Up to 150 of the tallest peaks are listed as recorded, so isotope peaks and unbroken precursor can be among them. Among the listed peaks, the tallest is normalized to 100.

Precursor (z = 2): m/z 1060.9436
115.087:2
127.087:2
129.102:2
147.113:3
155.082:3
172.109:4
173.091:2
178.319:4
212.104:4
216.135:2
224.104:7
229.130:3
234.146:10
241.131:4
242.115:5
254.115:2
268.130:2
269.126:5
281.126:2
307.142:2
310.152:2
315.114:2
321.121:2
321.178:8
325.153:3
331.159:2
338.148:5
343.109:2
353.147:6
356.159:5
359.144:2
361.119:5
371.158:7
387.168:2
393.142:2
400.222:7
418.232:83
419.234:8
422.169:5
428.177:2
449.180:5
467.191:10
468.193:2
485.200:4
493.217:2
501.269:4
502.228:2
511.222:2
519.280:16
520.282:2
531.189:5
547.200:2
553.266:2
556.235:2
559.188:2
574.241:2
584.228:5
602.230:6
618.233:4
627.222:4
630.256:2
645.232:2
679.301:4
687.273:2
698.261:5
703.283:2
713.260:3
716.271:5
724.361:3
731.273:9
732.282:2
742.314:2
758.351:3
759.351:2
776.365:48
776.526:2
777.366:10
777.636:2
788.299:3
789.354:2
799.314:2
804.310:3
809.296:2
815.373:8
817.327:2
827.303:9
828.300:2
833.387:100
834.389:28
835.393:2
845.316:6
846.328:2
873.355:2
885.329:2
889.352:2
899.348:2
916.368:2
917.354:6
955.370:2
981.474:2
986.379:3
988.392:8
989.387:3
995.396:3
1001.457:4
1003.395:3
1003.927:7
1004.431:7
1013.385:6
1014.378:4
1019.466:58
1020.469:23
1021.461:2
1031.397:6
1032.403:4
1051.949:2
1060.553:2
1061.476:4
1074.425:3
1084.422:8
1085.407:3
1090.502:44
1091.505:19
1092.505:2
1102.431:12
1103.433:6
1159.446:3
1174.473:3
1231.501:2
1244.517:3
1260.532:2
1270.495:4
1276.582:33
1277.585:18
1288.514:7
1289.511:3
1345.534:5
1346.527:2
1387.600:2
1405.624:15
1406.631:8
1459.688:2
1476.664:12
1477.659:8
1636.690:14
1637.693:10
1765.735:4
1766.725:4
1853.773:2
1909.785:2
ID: GGPGSEC(cam)AEWAWGPC(cam)TPSSK - very strong
Theoretical neutral mass: 2119.8728 Da
Protein: Midkine (MDK, P21741)
Neutral mass: 2119.873 Da
Assignments:
833.387	y8
418.232	y4
1019.466	y9
776.365	y7
1090.502	y10
1276.582	y11
834.389	y8 M+1
1020.469	y9 M+1
1091.505	y10 M+1
1277.585	y11 M+1
519.280	y5
1405.624	y12
1636.690	y14
1476.664	y13
1102.431	b11
777.366	y7 M+1
1637.693	y14 M+1
467.191	b6-H2O
234.146	y2
827.303	b9-H2O
815.373	y8-H2O
419.234	y4 M+1
1406.631	y12 M+1
321.178	y3
1477.659	y13 M+1
1084.422	b11-H2O
1004.431	y18(2+) M+1
400.222	y4-H2O
1288.514	b12
371.158	PGSE internal
224.104	PGS-H2O internal
1003.927	y18(2+)
845.316	b9
602.230	PGSEC(cam)A internal
1013.385	b10-H2O
1031.397	b10
1103.433	b11 M+1
531.189	PGSEC(cam) internal
716.271	b8
356.159	b5
242.115	PGS internal
269.126	b4
1345.534	b13
698.261	b8-H2O
361.119	EC(cam)A internal
338.148	b5-H2O
1765.735	y15
212.104	b3
485.200	b6
1001.457	y9-H2O
1270.495	b12-H2O
1032.403	b10 M+1
241.131	a4
501.269	y5-H2O
1766.725	y15 M+1
627.222	b7-H2O
155.082	GP internal
758.351	y7-H2O
147.113	y1
1003.395	a10
1289.511	b12 M+1
835.393	y8 M+2
1346.527	b13 M+1
315.114	GPC(cam) internal
129.102	y1-H2O
759.351	y7-H2O M+1
828.300	b9-H2O M+1
1909.785	y17
547.200	C(cam)AEW internal
343.109	EC(cam)A-H2O internal
520.282	y5 M+1
468.193	b6-H2O M+1
216.135	y2-H2O
645.232	b7
630.256	PC(cam)TPSS internal
387.168	AEW internal
1092.505	y10 M+2
127.087	GP-CO internal
1051.949	precursor-H2O(2+)

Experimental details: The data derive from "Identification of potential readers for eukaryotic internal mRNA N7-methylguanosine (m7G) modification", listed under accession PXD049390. The sample comes from Homo sapiens. The enzyme used for digestion was trypsin. Note that the instrument was Orbitrap Fusion Lumos.